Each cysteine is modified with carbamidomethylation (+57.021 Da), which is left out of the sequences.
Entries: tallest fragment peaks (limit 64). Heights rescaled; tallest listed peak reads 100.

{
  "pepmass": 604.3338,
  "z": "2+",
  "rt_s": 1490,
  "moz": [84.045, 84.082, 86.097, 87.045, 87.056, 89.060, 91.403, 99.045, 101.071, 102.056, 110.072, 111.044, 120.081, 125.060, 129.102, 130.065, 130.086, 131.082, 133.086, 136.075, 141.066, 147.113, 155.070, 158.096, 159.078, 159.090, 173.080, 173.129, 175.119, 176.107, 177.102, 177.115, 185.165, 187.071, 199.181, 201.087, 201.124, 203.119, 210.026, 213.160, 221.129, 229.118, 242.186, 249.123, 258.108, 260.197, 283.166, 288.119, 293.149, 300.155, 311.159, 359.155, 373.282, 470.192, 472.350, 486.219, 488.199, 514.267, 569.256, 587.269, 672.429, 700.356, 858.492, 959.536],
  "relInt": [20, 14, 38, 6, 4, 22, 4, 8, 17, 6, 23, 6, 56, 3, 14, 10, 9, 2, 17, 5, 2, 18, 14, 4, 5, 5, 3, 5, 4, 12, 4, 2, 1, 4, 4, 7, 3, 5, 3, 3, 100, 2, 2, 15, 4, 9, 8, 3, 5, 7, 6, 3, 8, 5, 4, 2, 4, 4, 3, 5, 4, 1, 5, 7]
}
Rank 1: TFTGEAEVLLK - 99%
Chemical formula: C55H90N12O18
Calculated monoisotopic mass: 1206.6496 Da
Precursor mass error: +2.8 ppm
From protein: ATP synthase subunit alpha, chloroplastic (atpA, Q2PMS8)
Protein positions: 481-491
Annotation: y1 +K at 147.113 | y2 +L at 260.197 | y3 +L at 373.282 | y4 +V at 472.350 | y6 +AE at 672.429 | y8 +GE at 858.492 | y9 +T at 959.536 | b2 +TF at 249.123 | y1-18 at 129.102 | y1-17 at 130.086 | y2-18 at 242.186 | a2 at 221.129 | int. TG-28 at 131.082 | int. TG-18 at 141.066 | int. TG at 159.078 | int. VL-28 at 185.165 | int. GE at 187.071 | int. EA at 201.087 | int. EV-28 at 201.124 | int. VL at 213.160 | int. EV at 229.118 | int. GEA at 258.108 | int. TGE at 288.119 | int. AEV at 300.155 | int. TGEA at 359.155 | imm(E-18) at 84.045 | imm(K-17) at 84.082 | imm(L/I) at 86.097 | imm(E) at 102.056 | imm(F) at 120.081

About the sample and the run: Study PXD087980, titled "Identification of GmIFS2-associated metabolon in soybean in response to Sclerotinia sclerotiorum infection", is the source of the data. Sample species: Glycine max. Sample conditions: strain: Williams 82; material: stem; genotype: GmIFS2-YFP transgenic; treatment: Sclerotinia sclerotiorum infection; extract: anti-GFP co-immunoprecipitation. The proteins underwent trypsin digestion. Mass spectrometer used: Q Exactive.